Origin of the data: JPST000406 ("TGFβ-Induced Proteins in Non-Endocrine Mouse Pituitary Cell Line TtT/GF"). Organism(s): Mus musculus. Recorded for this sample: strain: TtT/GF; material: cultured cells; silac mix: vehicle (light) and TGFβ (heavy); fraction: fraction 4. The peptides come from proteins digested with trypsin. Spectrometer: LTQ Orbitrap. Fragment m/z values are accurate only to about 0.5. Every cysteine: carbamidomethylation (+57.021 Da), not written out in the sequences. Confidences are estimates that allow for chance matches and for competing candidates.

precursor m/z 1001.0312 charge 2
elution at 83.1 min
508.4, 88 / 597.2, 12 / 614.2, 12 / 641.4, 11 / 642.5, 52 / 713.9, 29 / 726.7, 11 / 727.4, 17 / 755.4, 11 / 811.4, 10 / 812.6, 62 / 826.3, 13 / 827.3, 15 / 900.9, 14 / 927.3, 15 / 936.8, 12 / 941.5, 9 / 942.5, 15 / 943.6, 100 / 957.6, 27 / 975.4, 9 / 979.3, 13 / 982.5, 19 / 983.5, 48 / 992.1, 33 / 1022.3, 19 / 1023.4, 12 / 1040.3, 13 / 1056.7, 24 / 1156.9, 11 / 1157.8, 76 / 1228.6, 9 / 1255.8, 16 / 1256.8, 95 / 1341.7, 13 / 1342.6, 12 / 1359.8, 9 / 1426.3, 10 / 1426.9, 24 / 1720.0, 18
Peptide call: EANMEGIVTIMGLK[Label:13C(6)]PETR[Label:13C(6)]
Posterior probability: 99%
PTMs: a heavy SILAC label on K14 and a heavy SILAC label on R18; Elemental formula: C72[13C]12H145N23O28S2; Theoretical neutral mass: 2000.0473 Da; Intensity explained: 71%; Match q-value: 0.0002; Protein match: Neural cell adhesion molecule 1 (Ncam1, P13595); Residues: 555-572; Organism: Mus musculus; Neutral mass: 2000.048 Da; Residues whose order the peaks leave open: A2-E5, G6-I7, P15-E16, T17-R18
Matched peaks: 508.4 y_4, 642.5 y_5, 755.4 y_6, 812.6 y_7, 943.6 y_8, 1056.7 y_9, 1157.8 y_10, 1256.8 y_11, 1426.9 y_13, 713.9 y_13^2, 936.8 y_17^2, 1359.8 b_13, 1720.0 b_16, 614.2 b_6-H2O, 727.4 b_7-H2O, 826.3 b_8-H2O, 827.3 b_8-NH3, 1228.6 b_12-H2O, 1341.7 b_13-H2O, 992.1 prec-H2O^2, 1342.6 b_13-H2O M+1